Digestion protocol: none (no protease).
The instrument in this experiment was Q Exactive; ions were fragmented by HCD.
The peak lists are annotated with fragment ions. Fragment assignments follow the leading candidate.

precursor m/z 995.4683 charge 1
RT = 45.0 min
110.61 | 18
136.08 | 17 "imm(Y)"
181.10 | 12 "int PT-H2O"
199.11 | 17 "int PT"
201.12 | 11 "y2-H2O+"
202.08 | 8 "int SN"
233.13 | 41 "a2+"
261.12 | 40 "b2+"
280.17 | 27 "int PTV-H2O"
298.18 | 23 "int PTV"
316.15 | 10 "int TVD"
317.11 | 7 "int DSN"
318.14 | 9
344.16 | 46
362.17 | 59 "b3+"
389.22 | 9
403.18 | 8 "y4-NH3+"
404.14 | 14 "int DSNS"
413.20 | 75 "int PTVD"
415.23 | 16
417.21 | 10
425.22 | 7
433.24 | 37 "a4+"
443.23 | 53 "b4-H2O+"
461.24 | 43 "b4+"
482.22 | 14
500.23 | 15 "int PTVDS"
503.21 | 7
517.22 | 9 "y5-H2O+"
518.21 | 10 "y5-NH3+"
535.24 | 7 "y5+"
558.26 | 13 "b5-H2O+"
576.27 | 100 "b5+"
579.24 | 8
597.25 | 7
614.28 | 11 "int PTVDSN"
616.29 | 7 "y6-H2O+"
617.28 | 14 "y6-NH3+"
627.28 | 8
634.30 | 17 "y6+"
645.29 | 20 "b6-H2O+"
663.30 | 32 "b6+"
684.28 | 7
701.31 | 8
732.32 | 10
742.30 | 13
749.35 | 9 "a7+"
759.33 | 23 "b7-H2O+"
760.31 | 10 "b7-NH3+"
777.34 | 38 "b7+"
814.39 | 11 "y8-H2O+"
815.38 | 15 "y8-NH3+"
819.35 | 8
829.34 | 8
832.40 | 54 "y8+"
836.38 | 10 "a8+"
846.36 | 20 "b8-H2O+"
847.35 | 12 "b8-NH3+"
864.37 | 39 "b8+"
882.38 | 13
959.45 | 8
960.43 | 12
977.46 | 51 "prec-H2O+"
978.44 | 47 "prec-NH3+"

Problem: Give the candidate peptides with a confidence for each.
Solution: {"YPTVDSNSL": "99%"}

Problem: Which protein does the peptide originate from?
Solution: Serine/arginine repetitive matrix protein 2 (SRRM2, Q9UQ35), residues 1145 to 1153.